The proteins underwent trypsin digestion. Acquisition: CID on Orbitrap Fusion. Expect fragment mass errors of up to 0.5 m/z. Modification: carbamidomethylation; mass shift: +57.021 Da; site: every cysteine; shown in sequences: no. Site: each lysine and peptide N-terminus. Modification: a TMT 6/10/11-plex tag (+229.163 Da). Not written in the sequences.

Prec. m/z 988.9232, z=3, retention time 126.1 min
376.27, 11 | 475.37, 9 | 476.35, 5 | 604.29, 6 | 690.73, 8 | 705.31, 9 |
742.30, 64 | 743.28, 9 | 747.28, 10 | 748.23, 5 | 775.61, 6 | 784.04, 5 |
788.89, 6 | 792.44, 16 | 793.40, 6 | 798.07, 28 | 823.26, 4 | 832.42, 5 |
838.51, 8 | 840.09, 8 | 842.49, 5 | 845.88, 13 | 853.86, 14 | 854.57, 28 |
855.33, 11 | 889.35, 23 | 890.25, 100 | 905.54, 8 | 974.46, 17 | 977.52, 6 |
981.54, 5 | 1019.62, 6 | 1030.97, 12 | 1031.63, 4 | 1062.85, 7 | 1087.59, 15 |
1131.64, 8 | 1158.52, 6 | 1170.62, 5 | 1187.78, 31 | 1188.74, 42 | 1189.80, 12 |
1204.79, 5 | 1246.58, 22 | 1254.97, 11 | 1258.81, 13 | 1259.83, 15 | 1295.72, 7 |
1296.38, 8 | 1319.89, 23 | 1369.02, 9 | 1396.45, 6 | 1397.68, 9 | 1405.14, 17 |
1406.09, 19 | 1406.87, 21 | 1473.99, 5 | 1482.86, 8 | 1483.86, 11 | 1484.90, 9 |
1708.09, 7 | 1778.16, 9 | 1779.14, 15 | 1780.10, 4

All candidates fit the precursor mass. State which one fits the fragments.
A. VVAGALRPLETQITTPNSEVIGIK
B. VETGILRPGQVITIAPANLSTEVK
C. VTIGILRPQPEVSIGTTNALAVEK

Option B.

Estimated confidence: firm
Peak labels: 376.27 -> y1, 475.37 -> y2, 604.29 -> y3, 690.73 -> b11^2, 705.31 -> y4, 747.28 -> b12^2, 775.61 -> y5-NH3, 784.04 -> y20^3, 792.44 -> y5, 793.40 -> y5 isotope, 842.49 -> b6, 853.86 -> b14^2, 905.54 -> y6, 981.54 -> b7-NH3, 1019.62 -> y7, 1030.97 -> b18^2, 1087.59 -> b19^2, 1170.62 -> y9-NH3, 1187.78 -> y9, 1258.81 -> y10, 1295.72 -> b23^2, 1778.16 -> b15